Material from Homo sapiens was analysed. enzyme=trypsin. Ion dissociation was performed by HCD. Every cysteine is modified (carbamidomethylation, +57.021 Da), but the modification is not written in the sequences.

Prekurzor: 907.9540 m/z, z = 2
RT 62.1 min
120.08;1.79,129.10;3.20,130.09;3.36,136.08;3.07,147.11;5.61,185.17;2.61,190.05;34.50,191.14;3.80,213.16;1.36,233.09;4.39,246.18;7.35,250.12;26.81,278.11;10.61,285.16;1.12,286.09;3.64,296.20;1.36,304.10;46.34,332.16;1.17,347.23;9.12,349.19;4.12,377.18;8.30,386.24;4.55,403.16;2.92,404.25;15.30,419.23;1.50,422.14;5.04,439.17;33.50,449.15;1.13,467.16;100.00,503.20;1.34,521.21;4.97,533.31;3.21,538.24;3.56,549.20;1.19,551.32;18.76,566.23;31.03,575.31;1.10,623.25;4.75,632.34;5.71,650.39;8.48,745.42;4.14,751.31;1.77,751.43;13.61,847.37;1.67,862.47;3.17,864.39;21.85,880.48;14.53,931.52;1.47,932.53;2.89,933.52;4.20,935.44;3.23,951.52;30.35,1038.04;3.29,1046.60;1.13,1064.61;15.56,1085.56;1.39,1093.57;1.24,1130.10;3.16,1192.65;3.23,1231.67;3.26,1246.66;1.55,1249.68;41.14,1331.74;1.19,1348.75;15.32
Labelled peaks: immonium F (120.08); y1-H2O (129.10); y1-NH3 (130.09); immonium Y (136.08); y1 (147.11); b1 (190.05); y2 (246.18); NY-CO internal (250.12); NY internal (278.11); VGQ internal (285.16); b2-H2O (286.09); b2 (304.10); y3 (347.23); NYV internal (377.18); y4-H2O (386.24); b3-CH4SO (403.16); y4 (404.25); a3 (439.17); b3-H2O (449.15); b3 (467.16); y5-H2O (533.31); a4 (538.24); b4-NH3 (549.20); y5 (551.32); b4 (566.23); b5 (623.25); y6 (650.39); b6 (751.31); y7 (751.43); b7-NH3 (847.37); y8-H2O (862.47); b7 (864.39); y8 (880.48); b8 (935.44); y9 (951.52); y10-H2O (1046.60); y10 (1064.61); y11 (1192.65); y12-H2O (1231.67); y12 (1249.68); y13-NH3 (1331.74); y13 (1348.75)
Call: [Acetyl]-M[Oxidation]NYVGQLAETVFGTVK
Assignment confidence: firm, 99%
Elemental formula: C81H127N19O26S
Precursor mass error: +0.8 ppm
Intensity explained: 90%
Cleavages seen: 15 of 15
Observed mass: 1813.893 Da
Order taken from the database: none